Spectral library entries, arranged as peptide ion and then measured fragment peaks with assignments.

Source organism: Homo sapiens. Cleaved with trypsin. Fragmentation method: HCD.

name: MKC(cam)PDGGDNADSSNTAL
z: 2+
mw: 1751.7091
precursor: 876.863
x: [104.0534, 129.1025, 132.1023, 145.0971, 173.0930, 188.1031, 198.0871, 202.0824, 203.1403, 210.0253, 216.0985, 257.1234, 260.1431, 285.1191, 287.1378, 288.6897, 301.1154, 304.1872, 316.1130, 317.1288, 323.2079, 352.7281, 420.1738, 442.1589, 491.2097, 558.2111, 610.2026, 627.2375, 632.2495, 637.2211, 639.3433, 639.8516, 648.3492, 664.2326, 701.2747, 742.2550, 749.2621, 757.7936, 758.2742, 766.7905, 775.7916, 776.3034, 779.7876, 793.7889, 802.3090, 811.3039, 837.4215, 861.3135, 865.4194, 887.3741, 902.2888, 921.1212, 1046.4030, 1047.3835, 1100.4025, 1113.4038, 1161.4180, 1230.4366, 1295.6862, 1301.4427, 1305.6227, 1317.4374, 1335.4901, 1449.5155]
rel_int: [149, 1000, 88, 105, 300, 66, 156, 74, 92, 104, 265, 72, 355, 99, 79, 71, 86, 81, 79, 79, 66, 65, 542, 107, 96, 89, 64, 71, 193, 108, 88, 104, 302, 65, 76, 98, 87, 69, 173, 332, 203, 80, 86, 90, 102, 84, 120, 120, 204, 177, 133, 80, 84, 72, 66, 110, 227, 109, 93, 86, 99, 86, 124, 127]
ann: ["imm M", null, "y1", null, null, null, null, null, "y2", null, null, null, "b2", null, null, null, "internal DNA", "y3", null, null, null, null, "b3", "internal PDGGD", null, null, null, null, "b5", null, null, null, null, null, null, null, null, null, null, "b15-H2O^2", "b15^2", null, null, null, "b16-H2O^2", "b16^2", null, "b8", null, null, null, null, "b10", null, null, null, "b11", "b12-H2O", null, null, null, null, "b13", "b14"]
ID confidence: 0.99

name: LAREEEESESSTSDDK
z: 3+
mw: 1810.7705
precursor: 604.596
x: [102.0553, 129.1023, 136.0619, 147.1133, 152.0567, 199.0714, 217.0823, 240.3783, 262.1394, 429.2034, 464.2000, 528.2356, 565.2446, 580.6733, 599.3145, 652.2750, 704.5950, 728.3520, 739.3077, 850.3365, 857.3997, 868.3378, 926.4289, 944.4301, 955.3775, 1073.4750, 1487.7375]
rel_int: [592, 424, 403, 231, 227, 293, 245, 129, 187, 197, 231, 195, 376, 170, 240, 509, 152, 526, 1000, 188, 634, 292, 262, 157, 242, 243, 178]
ann: ["imm E", "y1-H2O", null, "y1", null, "internal ES-H2O", "internal ES", null, "y2", "b7^2", "y4", "b9-H2O^2", "y5", null, "b5", "y6", null, "b6", "y7", "y8-H2O", "b7", null, "b8-H2O", "b8", "y9", "b9", null]
ID confidence: 0.99

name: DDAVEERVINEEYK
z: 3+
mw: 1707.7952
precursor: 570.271
x: [102.0552, 110.0716, 120.0807, 129.1023, 130.0862, 136.0756, 143.0452, 143.1179, 147.1126, 159.0763, 169.0972, 171.1128, 185.0555, 185.1643, 201.1233, 203.0659, 207.1132, 213.1594, 215.1390, 229.1177, 229.1544, 231.0609, 235.1441, 243.1341, 251.1022, 256.0927, 274.1028, 279.0979, 292.1648, 302.0976, 310.1756, 337.1503, 350.1342, 355.1610, 421.2093, 431.2154, 448.7337, 456.2649, 513.2651, 525.7806, 544.2537, 561.2919, 590.3049, 643.3218, 645.8192, 654.8251, 682.3008, 704.3593, 724.3968, 739.8763, 759.3826, 790.3910, 797.3890, 797.8871, 805.9163, 861.4260, 870.4264, 896.4520, 999.4721, 1040.5249, 1098.5446, 1099.5308, 1162.5223, 1169.5768]
rel_int: [143, 189, 115, 419, 209, 453, 48, 117, 384, 91, 54, 75, 571, 71, 55, 364, 79, 58, 123, 53, 262, 738, 51, 57, 393, 50, 103, 132, 51, 365, 402, 55, 60, 114, 63, 49, 68, 109, 50, 75, 66, 65, 224, 81, 99, 1000, 89, 625, 112, 712, 61, 108, 84, 91, 50, 155, 83, 50, 177, 53, 113, 57, 57, 127]
ann: ["imm E", null, null, "y1-H2O", "y1-NH3", "imm Y", null, "internal AV-CO", "y1", null, null, "internal AV", null, "internal VI-CO", "internal VE-CO", "a2", null, "internal VI", null, "internal VE", null, "b2", null, null, null, null, "a3", null, "y2-H2O", "b3", "y2", null, null, null, "y3-H2O", null, null, null, null, "y8^2", null, null, "y9^2", null, "y10-H2O^2", "y10^2", "y5", "y11^2", null, "y12^2", null, null, "y13^2", "y13^2 M+1", null, null, null, null, null, null, null, null, null, null]
ID confidence: 0.99

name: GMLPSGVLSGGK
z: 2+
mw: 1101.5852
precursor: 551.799
x: [101.0713, 102.0553, 110.0715, 113.0711, 115.0867, 120.0808, 129.1022, 130.0863, 132.1018, 136.0756, 143.1174, 147.1126, 157.0970, 157.1334, 159.0914, 161.0740, 166.0861, 171.0758, 173.1284, 185.0918, 185.1647, 187.1074, 187.1438, 189.0690, 199.1800, 201.1231, 215.1382, 216.0976, 219.0796, 226.1188, 227.1752, 244.1653, 257.1316, 261.1550, 263.1396, 302.1529, 313.1868, 341.1812, 348.1875, 401.2263, 454.2639, 457.7684, 461.2722, 502.2974, 535.2599, 541.2997, 579.3317, 613.3419, 616.8479, 617.3604, 625.3607, 654.3364, 665.3832, 682.3303, 704.3929, 714.3738, 718.3585, 731.3968, 738.3915, 766.9042, 783.4335, 801.4448, 914.5214, 938.4657]
rel_int: [50, 102, 150, 211, 34, 470, 340, 111, 69, 410, 36, 114, 97, 40, 108, 274, 153, 56, 44, 105, 41, 35, 47, 490, 57, 116, 67, 35, 46, 37, 37, 70, 54, 41, 52, 62, 38, 83, 145, 779, 36, 50, 115, 37, 48, 54, 35, 66, 47, 220, 41, 35, 56, 37, 370, 49, 47, 39, 70, 103, 62, 1000, 44, 71]
ann: [null, null, null, null, null, null, "y1-H2O", "y1-NH3", null, null, null, "y1", "internal GV", null, null, "a2", null, null, "internal LS-CO", "internal PS", null, "y2-NH3", null, "b2", null, "internal LS", null, null, null, null, null, null, null, "y3", null, "b3", null, "internal PSGV", "y4", "y9^2", "internal PSGVL", "y10^2", "y5", null, null, "internal PSGVLS", null, null, null, "y7", null, null, null, null, "y8", null, null, null, null, null, "y9-H2O", "y9", "y10", null]
ID confidence: 0.99

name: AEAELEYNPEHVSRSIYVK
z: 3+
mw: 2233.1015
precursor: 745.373
x: [101.9427, 101.9985, 102.0551, 129.1022, 130.0862, 136.0755, 147.1126, 155.0813, 171.0759, 173.0919, 183.0764, 201.0867, 215.1388, 216.0975, 227.1025, 243.1337, 246.1812, 262.0370, 272.1235, 278.1134, 293.1122, 312.1186, 314.1704, 330.1290, 358.1247, 372.1779, 373.1721, 383.1572, 401.1665, 409.2441, 425.2033, 443.2141, 486.2560, 514.2490, 544.8136, 592.2940, 656.8170, 657.8615, 673.8268, 706.3741, 714.8817, 738.3489, 787.8873, 794.8913, 796.4135, 844.4256, 851.9279, 859.4127, 860.9343, 894.9301, 908.9676, 909.4565, 917.4772, 944.9651, 951.5706, 972.9864, 981.9974, 1008.9979, 1012.4266, 1013.4325, 1017.5178, 1088.6233, 1314.7162, 1428.7513]
rel_int: [23, 22, 164, 72, 62, 78, 109, 159, 29, 630, 38, 1000, 55, 27, 27, 103, 73, 31, 283, 31, 25, 37, 75, 50, 26, 23, 53, 28, 128, 96, 33, 48, 32, 30, 38, 23, 25, 272, 29, 37, 142, 46, 40, 36, 348, 38, 73, 29, 360, 44, 38, 44, 376, 36, 40, 51, 141, 30, 31, 53, 325, 59, 114, 24]
ann: [null, null, "imm E", "y1-H2O", "y1-NH3", "imm Y", "y1", null, null, "a2", "b2-H2O", "b2", "internal EL-CO", null, "internal PE", "internal EL", "y2", null, "b3", "internal YN", "internal EY", "internal EAE-H2O", "internal AEL", "internal EAE", null, "internal ELE", "a4", "b4-H2O", "b4", "y3", null, "internal EAEL", "a5", "b5", "y9^2", null, null, "y11^2", null, "y12-NH3^2", "y12^2", null, null, null, "y13^2", null, "y14-H2O^2", null, "y14^2", null, "y15-NH3^2", null, "y15^2", null, null, "y16-H2O^2", "y16^2", "y17-NH3^2", null, null, "y17^2", "y9", "y11", "y12"]
ID confidence: 0.99

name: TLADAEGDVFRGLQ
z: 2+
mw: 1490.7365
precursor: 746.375
x: [101.0712, 102.0552, 110.0714, 120.0809, 129.1021, 130.0498, 130.0643, 130.0862, 132.0805, 133.0425, 136.0756, 143.1175, 147.0762, 147.1125, 156.0809, 159.0766, 159.0914, 170.0594, 187.0711, 187.1438, 201.0868, 201.1231, 215.1386, 237.1230, 258.1081, 268.1654, 286.1753, 300.1536, 316.1124, 341.1451, 359.1559, 361.0849, 377.2029, 378.1120, 383.1924, 387.1480, 389.0797, 401.2040, 406.1053, 454.2312, 473.2864, 524.2694, 583.2693, 586.3182, 620.3511, 625.3187, 719.4194, 795.4230, 834.4467, 874.4424, 891.4659, 958.4880, 1002.4910, 1020.5091, 1087.5283, 1091.5449, 1131.5369, 1175.5702, 1206.5725, 1260.5896, 1277.6106, 1306.5490, 1317.6826, 1345.6807]
rel_int: [75, 47, 62, 54, 93, 84, 31, 38, 29, 26, 67, 46, 177, 66, 46, 36, 172, 45, 86, 1000, 52, 26, 561, 30, 72, 26, 90, 44, 27, 44, 30, 40, 39, 37, 53, 29, 61, 82, 33, 46, 59, 31, 29, 28, 155, 54, 195, 92, 96, 38, 504, 58, 39, 301, 70, 222, 29, 27, 229, 27, 330, 62, 28, 35]
ann: ["imm Q", "imm E", null, "imm F", null, "y1-NH3", null, null, null, null, null, null, "y1", null, null, "internal AD-CO", null, null, "internal AD", "a2", "internal AE", null, "b2", null, "internal ADA", "b3-H2O", "b3", "y3-NH3", "internal DAE", null, null, null, null, null, "b4-H2O", "internal ADAE", null, "b4", null, "b5-H2O", "y4", null, "b6-H2O", null, "y5", null, "y6", null, "y7", "y8-NH3", "y8", null, "y9-H2O", "y9", null, "y10", null, "b11", "y11", "y12-NH3", "y12", null, "a13", "b13"]
ID confidence: 0.99